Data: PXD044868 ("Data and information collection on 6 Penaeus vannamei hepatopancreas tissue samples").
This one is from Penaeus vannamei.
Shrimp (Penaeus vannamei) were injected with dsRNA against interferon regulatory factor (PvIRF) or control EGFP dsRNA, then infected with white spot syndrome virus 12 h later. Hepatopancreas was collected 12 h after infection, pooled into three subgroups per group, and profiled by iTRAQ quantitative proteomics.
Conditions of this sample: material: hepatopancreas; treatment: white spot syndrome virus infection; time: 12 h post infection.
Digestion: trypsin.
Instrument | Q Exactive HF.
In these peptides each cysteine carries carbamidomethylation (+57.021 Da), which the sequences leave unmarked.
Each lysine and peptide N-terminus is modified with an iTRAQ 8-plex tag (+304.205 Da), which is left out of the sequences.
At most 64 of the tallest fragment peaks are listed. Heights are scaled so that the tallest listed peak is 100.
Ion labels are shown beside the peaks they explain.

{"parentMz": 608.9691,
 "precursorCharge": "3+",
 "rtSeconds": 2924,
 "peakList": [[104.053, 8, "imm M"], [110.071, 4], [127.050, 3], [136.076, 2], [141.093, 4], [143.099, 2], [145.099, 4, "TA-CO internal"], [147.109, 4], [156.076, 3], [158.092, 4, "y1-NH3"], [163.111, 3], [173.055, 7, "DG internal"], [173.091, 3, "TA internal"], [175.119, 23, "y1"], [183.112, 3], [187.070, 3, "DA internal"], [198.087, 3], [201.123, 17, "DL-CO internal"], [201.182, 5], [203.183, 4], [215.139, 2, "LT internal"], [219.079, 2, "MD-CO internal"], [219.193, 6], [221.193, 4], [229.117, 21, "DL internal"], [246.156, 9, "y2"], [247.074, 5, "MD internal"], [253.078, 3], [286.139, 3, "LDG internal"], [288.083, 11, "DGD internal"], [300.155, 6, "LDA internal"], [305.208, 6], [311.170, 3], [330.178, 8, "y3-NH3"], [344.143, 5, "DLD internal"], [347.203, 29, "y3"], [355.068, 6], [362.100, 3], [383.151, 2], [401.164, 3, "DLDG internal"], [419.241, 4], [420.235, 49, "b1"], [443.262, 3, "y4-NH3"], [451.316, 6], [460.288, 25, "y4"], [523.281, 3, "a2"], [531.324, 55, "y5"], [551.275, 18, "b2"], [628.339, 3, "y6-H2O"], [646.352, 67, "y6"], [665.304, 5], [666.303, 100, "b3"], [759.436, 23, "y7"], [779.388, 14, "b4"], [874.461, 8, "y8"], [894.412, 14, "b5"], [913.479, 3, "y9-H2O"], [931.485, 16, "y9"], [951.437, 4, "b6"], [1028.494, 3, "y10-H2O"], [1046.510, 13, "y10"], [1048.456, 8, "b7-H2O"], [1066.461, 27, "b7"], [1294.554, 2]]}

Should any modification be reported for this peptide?
The answer is no.

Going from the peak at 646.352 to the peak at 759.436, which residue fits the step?
The step is 113.084; leucine or isoleucine (L/I) has residue mass 113.084 and matches it.

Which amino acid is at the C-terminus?
R = arginine.

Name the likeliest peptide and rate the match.
#1 DMDLDGDLDALTAR 0.99

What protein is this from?
VCBS repeat-containing protein (C7M84_000906, A0A423TV85), residues 170 to 183 (not unique: other genes encoding it, 1).